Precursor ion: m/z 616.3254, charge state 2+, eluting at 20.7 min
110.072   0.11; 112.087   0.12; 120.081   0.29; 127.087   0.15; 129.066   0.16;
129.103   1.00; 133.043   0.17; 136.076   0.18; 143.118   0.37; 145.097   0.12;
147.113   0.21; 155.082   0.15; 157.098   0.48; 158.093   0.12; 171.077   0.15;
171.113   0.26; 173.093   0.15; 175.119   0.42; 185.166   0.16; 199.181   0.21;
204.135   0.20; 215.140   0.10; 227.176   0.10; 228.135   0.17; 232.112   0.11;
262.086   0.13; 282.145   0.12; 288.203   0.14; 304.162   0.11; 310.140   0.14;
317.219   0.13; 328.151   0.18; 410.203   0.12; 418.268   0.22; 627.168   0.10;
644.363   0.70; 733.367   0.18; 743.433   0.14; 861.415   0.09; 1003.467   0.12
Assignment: GVATC[Carbamidomethyl]VPETLGK, confident
Calculated mass: 1230.6278 Da | Bond coverage: 8 of 11 | Protein: Complement component C1q receptor (CD93, F6TH29) | Protein positions: 310-321 | Protein's organism: Equus caballus | Neutral mass: 1230.636 Da | Residues the ladder does not order: G1-V2, T4-C5, P7-E8
Matched peaks:
147.113,y1
204.135,y2
317.219,y3
418.268,y4
644.363,y6
743.433,y7
157.098,b2
228.135,b3
129.103,a2
310.140,internal PET-H2O
328.151,internal PET
133.043,imm. C(cam)

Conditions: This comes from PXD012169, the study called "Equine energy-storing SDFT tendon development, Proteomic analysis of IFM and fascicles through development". The sample analysed here came from Equus caballus. Conditions of this sample: material: superficial digital flexor tendon interfascicular matrix; time: foetus (6-9 months gestation). Proteins were subjected to digestion with trypsin. Instrument for these spectra: Q Exactive.